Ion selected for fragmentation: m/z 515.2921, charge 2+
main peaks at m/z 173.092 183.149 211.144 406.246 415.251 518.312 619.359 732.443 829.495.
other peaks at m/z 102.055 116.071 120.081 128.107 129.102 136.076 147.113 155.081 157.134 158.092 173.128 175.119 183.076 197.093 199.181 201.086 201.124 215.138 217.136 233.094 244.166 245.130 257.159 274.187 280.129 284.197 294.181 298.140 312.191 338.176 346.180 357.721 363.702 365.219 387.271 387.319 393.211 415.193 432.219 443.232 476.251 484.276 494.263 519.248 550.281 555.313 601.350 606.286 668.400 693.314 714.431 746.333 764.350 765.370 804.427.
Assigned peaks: [(175.119, "y(1)"), (274.187, "y(2)"), (387.271, "y(3)"), (518.312, "y(4)"), (619.359, "y(5)"), (732.443, "y(6)"), (829.495, "y(7)"), (415.251, "y(7)(2+)"), (201.086, "b(2)"), (298.140, "b(3)"), (158.092, "y(1)-NH3"), (257.159, "y(2)-NH3"), (601.350, "y(5)-H2O"), (714.431, "y(6)-H2O"), (357.721, "y(6)-H2O(2+)"), (406.246, "y(7)-H2O(2+)"), (183.076, "b(2)-H2O"), (280.129, "b(3)-H2O"), (393.211, "b(4)-H2O"), (494.263, "b(5)-H2O"), (102.055, "a(1)"), (173.092, "a(2)"), (183.149, "int(PL-CO)"), (211.144, "int(PL)"), (215.138, "int(LT)"), (217.136, "int(ML-CO)"), (233.094, "int(TM)"), (245.130, "int(ML)"), (294.181, "int(PLT-H2O)"), (312.191, "int(PLT)"), (346.180, "int(LTM)"), (443.232, "int(PLTM)")]
Rank 1: EAPLTMLVR (99%)
Modifications: none; Calculated mass: 1028.5689 Da; Error: +0.8 ppm; Share of listed intensity explained: 87%; Bond coverage: 7 of 8; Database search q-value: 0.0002; Measured neutral mass: 1028.570 Da; Residues the ladder does not order: E1-A2

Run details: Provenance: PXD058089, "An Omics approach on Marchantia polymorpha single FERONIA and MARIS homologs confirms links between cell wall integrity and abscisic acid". Organism of origin: Marchantia polymorpha. Sample conditions: run type: fraction series; material: thallus with rhizoids; pooled conditions: Tak-1, Tak-2, Mpfer-1, Mpmri-1; extract: strong cation exchange fractionation; fraction: SCX fraction 7. Protein digestion was performed with trypsin. Note that the data were acquired on Q Exactive Plus with HCD fragmentation.